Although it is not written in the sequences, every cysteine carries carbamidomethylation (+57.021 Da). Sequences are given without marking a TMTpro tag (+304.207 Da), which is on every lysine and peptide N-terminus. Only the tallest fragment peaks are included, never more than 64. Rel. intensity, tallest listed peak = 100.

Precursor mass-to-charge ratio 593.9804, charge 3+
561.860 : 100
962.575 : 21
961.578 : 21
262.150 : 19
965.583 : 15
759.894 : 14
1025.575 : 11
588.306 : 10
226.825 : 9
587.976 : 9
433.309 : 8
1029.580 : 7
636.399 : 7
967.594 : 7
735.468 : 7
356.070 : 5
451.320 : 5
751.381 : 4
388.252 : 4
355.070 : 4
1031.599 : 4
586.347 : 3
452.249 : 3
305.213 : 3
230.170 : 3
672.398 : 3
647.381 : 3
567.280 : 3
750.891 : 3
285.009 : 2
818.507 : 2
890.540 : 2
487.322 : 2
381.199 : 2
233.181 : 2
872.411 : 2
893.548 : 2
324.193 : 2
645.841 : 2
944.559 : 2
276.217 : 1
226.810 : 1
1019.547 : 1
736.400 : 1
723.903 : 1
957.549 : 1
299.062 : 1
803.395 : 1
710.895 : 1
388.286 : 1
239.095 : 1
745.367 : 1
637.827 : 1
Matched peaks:
| m/z | ion |
|---|---|
| 262.15 | y2 |
| 759.89 | b11(2+) |
| 588.31 | p-NH3(3+) |
| 587.98 | p-H2O(3+) |
| 751.38 | b11-NH3(2+) |
| 305.21 | intact tag |
| 647.38 | b3 |
| 567.28 | y10(2+) |
| 750.89 | b11-H2O(2+) |
| 381.20 | y6(2+) |
| 324.19 | b3(2+) |
| 645.84 | b9(2+) |
| 1019.55 | b7 |
First choice: RADGSLDRDLDSR
Probability correct: 0.90
Not ruled out: none
Modifications: only the fixed ones
Molecular formula: C65[13C]7H123N23[15N]2O27
Theoretical neutral mass: 1778.9196 Da
Explained intensity: 21%
Cleavages seen: 4 of 12
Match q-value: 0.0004
Precursor neutral mass: 1778.919 Da

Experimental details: Digestion protease: trypsin. The instrument in this experiment was Orbitrap Fusion Lumos.